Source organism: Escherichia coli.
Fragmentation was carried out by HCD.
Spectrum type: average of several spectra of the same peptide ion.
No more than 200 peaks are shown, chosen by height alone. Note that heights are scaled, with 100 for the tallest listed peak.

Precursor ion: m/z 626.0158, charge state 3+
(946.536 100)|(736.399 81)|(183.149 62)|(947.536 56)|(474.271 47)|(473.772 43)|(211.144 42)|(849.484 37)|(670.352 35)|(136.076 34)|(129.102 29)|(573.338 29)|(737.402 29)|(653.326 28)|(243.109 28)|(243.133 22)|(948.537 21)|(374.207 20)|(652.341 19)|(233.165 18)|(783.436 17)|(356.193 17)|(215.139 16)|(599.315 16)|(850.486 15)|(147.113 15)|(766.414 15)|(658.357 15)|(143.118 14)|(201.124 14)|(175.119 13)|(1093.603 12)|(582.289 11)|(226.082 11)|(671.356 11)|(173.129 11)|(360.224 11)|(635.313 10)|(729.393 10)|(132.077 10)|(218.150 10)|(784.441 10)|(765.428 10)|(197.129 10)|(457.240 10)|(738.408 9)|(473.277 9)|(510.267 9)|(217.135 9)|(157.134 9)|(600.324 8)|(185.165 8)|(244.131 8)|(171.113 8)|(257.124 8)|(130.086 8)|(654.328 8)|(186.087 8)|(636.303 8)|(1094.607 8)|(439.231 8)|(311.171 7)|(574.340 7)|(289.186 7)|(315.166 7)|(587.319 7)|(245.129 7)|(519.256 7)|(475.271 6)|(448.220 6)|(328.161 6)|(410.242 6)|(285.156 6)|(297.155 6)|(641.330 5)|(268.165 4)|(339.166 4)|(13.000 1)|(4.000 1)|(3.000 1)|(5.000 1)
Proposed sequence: NQLTAAALFPLYVNAAAK [very strong]
Elemental formula: C87H138N22O24; Backbone bonds with an ion: 15 of 17; Protein match: Periplasmic trehalase (treA, P13482); Location: 399-416; Organism: Escherichia coli
Assigned peaks: y1 (147.113) | y2 (218.150) | y3 (289.186) | y4 (360.224) | y5 (474.271) | y6 (573.338) | y7 (736.399) | y8 (849.484) | y9 (946.536) | y9(2+) (473.772) | y10 (1093.603) | b2 (243.109) | b3 (356.193) | b4 (457.240) | b6 (599.315) | b7 (670.352) | b8 (783.436) | y1-H2O (129.102) | y1-NH3 (130.086) | y2-NH3 (201.124) | b2-NH3 (226.082) | b3-NH3 (339.166) | b4-H2O (439.231) | b5-H2O (510.267) | b6-NH3 (582.289) | b7-H2O (652.341) | b7-NH3 (653.326) | b8-H2O (765.428) | b8-NH3 (766.414) | int PL-CO (183.149) | int NA (186.087) | int LT-H2O (197.129) | int PL (211.144) | int LT (215.139) | int FP-CO (217.135) | int TAA (244.131) | int FP (245.129) | int NAA (257.124) | int VNA (285.156) | int TAAA (315.166) | int NAAA (328.161) | int PLY (374.207) | int YVNA (448.220) | int PLYV (473.277) | int PLYVN (587.319) | int PLYVNA (658.357) | immonium Y (136.076) | y5 isotope (475.271) | y6 isotope (574.340) | b6 isotope (600.324) | b7-NH3 isotope (654.328) | b7 isotope (671.356) | y7 isotope (737.402) | y7 2nd isotope (738.408) | b8 isotope (784.441) | y8 isotope (850.486) | y9 isotope (947.536) | y9 2nd isotope (948.537) | y10 isotope (1094.607)